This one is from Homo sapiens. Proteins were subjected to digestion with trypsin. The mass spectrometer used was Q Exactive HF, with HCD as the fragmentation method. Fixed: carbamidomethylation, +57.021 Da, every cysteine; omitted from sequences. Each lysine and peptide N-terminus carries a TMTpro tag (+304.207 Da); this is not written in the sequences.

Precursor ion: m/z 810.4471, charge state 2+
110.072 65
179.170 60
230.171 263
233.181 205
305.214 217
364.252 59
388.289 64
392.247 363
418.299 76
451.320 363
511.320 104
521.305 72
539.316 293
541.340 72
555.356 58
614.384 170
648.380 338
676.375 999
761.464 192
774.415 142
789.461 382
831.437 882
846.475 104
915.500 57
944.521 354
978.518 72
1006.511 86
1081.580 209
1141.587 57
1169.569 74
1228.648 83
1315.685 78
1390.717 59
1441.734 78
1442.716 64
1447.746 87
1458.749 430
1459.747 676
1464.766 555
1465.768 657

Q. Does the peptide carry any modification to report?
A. No.

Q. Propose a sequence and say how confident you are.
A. SFHIGCYK, probability 0.99

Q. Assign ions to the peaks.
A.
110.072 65 Imm-H
179.170 60 unknown
230.171 263 unknown
233.181 205 unknown
305.214 217 whole tag
364.252 59 a1
388.289 64 unknown
392.247 363 b1
418.299 76 unknown
451.320 363 y1
511.320 104 a2
521.305 72 b2-H2O
539.316 293 b2
541.340 72 unknown
555.356 58 unknown
614.384 170 y2
648.380 338 a3
676.375 999 b3
761.464 192 a4
774.415 142 y3
789.461 382 b4
831.437 882 y4
846.475 104 b5
915.500 57 unknown
944.521 354 y5
978.518 72 a6
1006.511 86 b6
1081.580 209 y6
1141.587 57 a7
1169.569 74 b7
1228.648 83 y7
1315.685 78 unknown
1390.717 59 unknown
1441.734 78 unknown
1442.716 64 unknown
1447.746 87 unknown
1458.749 430 unknown
1459.747 676 unknown
1464.766 555 unknown
1465.768 657 unknown

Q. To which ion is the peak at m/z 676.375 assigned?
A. m/z 676.375 corresponds to b3, i.e. the first 3 residues (SFH), charge 1+.

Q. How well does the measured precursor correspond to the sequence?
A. We calculate m/z 810.4466, so the error is +0.6 ppm.

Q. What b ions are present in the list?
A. b1, b2, b3, b4, b5, b6 and b7.